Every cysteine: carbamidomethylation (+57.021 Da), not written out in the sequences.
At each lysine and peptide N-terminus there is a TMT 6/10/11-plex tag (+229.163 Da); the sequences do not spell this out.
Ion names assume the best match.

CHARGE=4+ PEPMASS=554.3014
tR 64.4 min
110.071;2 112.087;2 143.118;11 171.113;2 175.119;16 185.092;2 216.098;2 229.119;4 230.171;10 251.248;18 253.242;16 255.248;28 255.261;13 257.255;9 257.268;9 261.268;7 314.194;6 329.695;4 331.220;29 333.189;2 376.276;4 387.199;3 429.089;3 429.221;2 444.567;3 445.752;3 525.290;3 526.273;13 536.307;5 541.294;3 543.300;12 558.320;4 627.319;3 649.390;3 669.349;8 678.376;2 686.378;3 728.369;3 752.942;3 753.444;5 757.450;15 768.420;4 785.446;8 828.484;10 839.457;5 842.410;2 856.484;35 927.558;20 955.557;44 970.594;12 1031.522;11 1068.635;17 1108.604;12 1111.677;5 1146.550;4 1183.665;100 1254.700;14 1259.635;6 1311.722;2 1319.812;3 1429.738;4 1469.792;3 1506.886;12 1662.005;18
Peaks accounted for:
  175.119 y1
  331.220 y2
  543.300 y4
  1031.522 y9
  1146.550 y10
  1259.635 y11
  1429.738 y13
  558.320 b3
  686.378 b4
  785.446 b5
  856.484 b6
  955.557 b7
  1068.635 b8
  1183.665 b9
  1254.700 b10
  678.376 b11^2+
  1469.792 b12
  314.194 y2-17
  429.221 y3-17
  525.290 y4-18
  526.273 y4-17
  627.319 y5-17
  728.369 y6-17
  842.410 y7-17
  541.294 b3-17
  669.349 b4-17
  768.420 b5-17
  839.457 b6-17
  757.450 a5
  828.484 a6
  927.558 a7
  143.118 internal VA-28
  171.113 internal VA
  216.098 internal TN
  229.119 internal LD
  112.087 immonium R-17
  230.171 cleaved tag
Best match: DRGQVAVLDATNTTPDRR, very high
Modified residues: only the fixed ones
Formula: C88[13C]4H157N30[15N]O32
Mass error: +2.2 ppm
Matched intensity: 68%
Bond coverage: 13 of 17

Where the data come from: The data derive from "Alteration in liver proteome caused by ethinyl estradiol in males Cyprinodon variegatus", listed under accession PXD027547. Taxon: Cyprinodon variegatus. Sample conditions: run type: fraction series; material: liver; sex: male; TMT mix: 5 ethinyl estradiol 100 ng/L pools and 5 solvent control (DMSO) pools; time: 7 days exposure. The digestion used trypsin. MS instrument: LTQ Orbitrap Elite.